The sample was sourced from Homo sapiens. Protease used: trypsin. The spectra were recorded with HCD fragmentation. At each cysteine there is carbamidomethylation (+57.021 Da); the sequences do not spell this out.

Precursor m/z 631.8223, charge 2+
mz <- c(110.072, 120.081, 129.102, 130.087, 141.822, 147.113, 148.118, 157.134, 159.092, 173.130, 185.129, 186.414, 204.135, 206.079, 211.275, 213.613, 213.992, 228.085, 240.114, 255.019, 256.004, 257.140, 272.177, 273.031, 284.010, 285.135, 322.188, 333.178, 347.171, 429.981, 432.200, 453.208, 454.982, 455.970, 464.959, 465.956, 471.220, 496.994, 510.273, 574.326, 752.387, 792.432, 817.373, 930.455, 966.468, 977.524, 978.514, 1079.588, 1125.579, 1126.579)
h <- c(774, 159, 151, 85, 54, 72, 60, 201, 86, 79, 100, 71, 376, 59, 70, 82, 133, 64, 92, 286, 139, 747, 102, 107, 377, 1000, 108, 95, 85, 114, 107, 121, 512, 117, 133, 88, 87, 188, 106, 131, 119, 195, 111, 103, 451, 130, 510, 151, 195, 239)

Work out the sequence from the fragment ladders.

The precursor is at m/z 631.8223, its charge is 2+, and its neutral mass is 1261.630 Da.

The y ions, taken from the C-terminus, build up from water plus a proton (19.018):
y1 147.113: +128.095 = K
y2 204.135: +57.022 = G
y3 333.178: +129.043 = a mass that would fit E
y5 574.326: +241.148 = maybe L/I + Q; order not shown
y7 792.432: +218.106 = maybe A + F; order not shown
y8 978.514: +186.082 = W
y9 1125.579: +147.065 = F
Subtract the last y ion from the whole peptide (MH+): 137.06 = H

b ladder, read from the N-terminal end, beginning with a proton (1.007):
b2 285.135: +284.128 = maybe F + H; order not shown
b3 471.220: +186.085 = W
b(n) 817.373: +346.153 = a stretch of undetermined residues
b(n) 930.455: +113.082 = L/I
The last b ion falls 314.17 short of MH+ minus water, which corresponds to maybe K + W; order not shown

Joining the ladders at b 817.373 and y 574.326: 128.05 = Q

Putting the steps together: HFW[gap 218.106]QL[gap 129.043]GK. This is not a full sequence. Read L as L or I.

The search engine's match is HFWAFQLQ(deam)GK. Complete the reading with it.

218.106: AF, 218.106 by calculation
129.043: Q(deam), 129.043 by calculation
Total: 1261.624 Da calculated, 1261.630 Da from the precursor.

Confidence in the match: 0.99
Interpreted peaks: 110.072 is immonium H | 120.081 is immonium F | 129.102 is y1-H2O | 130.087 is y1-NH3 | 147.113 is y1 | 159.092 is immonium W | 204.135 is y2 | 257.140 is a2 | 285.135 is b2 | 333.178 is y3 | 347.171 is int. AFQ | 453.208 is b3-H2O | 471.220 is b3 | 574.326 is y5 | 792.432 is y7 | 817.373 is b6 | 930.455 is b7 | 978.514 is y8 | 1125.579 is y9 | 1126.579 is y9 13C